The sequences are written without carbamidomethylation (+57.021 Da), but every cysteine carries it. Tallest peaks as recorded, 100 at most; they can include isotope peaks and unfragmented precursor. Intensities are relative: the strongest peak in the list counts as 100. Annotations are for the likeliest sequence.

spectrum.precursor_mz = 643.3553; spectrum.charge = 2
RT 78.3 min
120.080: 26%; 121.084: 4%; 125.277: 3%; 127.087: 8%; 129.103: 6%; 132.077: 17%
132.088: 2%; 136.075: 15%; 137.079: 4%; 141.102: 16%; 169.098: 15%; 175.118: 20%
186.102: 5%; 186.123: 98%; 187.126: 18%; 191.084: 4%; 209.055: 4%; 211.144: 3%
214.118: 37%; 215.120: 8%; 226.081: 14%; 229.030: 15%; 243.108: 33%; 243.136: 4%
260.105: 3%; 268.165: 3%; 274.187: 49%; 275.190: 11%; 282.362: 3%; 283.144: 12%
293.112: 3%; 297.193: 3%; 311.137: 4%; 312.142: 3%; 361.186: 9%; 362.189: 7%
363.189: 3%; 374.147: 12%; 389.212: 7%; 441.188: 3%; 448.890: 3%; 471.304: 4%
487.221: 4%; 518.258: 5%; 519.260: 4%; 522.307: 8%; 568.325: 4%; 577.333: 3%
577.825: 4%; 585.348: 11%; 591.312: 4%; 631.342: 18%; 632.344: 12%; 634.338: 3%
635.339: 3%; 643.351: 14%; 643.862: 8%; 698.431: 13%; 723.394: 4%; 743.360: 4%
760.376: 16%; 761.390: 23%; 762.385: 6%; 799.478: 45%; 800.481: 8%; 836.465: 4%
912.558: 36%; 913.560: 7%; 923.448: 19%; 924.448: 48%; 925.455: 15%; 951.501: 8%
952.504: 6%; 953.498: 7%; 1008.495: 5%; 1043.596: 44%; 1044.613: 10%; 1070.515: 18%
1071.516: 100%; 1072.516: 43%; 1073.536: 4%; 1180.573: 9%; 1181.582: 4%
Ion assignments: 175.118 = y1 +R | 471.304 = y4 +PAK | 585.348 = y5 +N | 698.431 = y6 +I | 799.478 = y7 +T | 912.558 = y8 +L | 1043.596 = y9 +M | 522.307 = y9^2 | 243.108 = b2 +NQ | 374.147 = b3 +M | 568.325 = y5-17 | 577.333 = y10-18^2 | 577.825 = y10-17^2 | 226.081 = b2-17 | 643.351 = p^2 | 297.193 = int PAK | 800.481 = y7 M+1 | 913.560 = y8 M+1
Call: NQMLTINPAKR
Probability correct: 99%
Elemental formula: C54H96N18O16S
Precursor error: -0.9 ppm
Explained intensity: 25%
Bond coverage: 7 of 10
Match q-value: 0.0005
Neutral mass: 1284.696 Da
Specificity: one end was not made by the enzyme
Order not fixed by the main ion series: N1-Q2, P8-K10

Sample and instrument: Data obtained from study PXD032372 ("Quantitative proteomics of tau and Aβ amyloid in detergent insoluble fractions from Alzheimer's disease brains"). organism=Homo sapiens. Sample conditions: material: frontal cortex; clinical group: Alzheimer's disease. Digest: trypsin. The spectra come from Orbitrap Eclipse, and fragmentation was by HCD.